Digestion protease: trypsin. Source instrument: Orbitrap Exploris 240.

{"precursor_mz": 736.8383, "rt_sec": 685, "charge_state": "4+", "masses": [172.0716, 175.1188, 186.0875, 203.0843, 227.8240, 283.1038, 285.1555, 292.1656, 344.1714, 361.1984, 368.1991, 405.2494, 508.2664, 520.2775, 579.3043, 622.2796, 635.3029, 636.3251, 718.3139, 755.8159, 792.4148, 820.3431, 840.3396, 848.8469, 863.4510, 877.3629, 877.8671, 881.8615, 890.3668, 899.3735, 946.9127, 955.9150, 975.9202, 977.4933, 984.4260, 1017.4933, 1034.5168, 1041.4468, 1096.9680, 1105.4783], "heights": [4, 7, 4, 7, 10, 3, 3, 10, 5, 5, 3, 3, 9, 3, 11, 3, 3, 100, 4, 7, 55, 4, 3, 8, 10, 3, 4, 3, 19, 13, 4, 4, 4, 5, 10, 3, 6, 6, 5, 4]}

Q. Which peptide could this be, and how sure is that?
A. YKLDDMSYHNNEEGTLGNAGVGAFWR [99%]

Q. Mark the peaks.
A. 175.12 [y1], 361.20 [y2], 508.27 [y3], 579.30 [y4], 636.33 [y5], 368.20 [y6^2+], 792.41 [y7], 863.45 [y8], 977.49 [y9], 1034.52 [y10], 292.17 [b2], 405.25 [b3], 520.28 [b4], 635.30 [b5], 755.82 [b12^2+], 820.34 [b13^2+], 848.85 [b14^2+], 899.37 [b15^2+], 955.92 [b16^2+], 984.43 [b17^2+], 1041.45 [b18^2+], 718.31 [b19^3+], 1105.48 [b20^2+], 344.17 [y2-17], 1017.49 [y10-17], 840.34 [b14-17^2+], 890.37 [b15-18^2+], 946.91 [b16-18^2+], 975.92 [b17-17^2+], 1096.97 [b20-17^2+], 172.07 [internal GN], 186.09 [internal NA], 285.16 [internal LGN]

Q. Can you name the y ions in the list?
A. y1, y2, y3, y4, y5, y6, y7, y8, y9 and y10.

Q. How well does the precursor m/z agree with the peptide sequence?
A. Computed m/z 736.8384, giving -0.2 ppm error.

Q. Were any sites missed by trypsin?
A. 1 in total, after K2.

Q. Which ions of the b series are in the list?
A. b2, b3, b4, b5, b12, b13, b14, b15, b16, b17, b18, b19 and b20.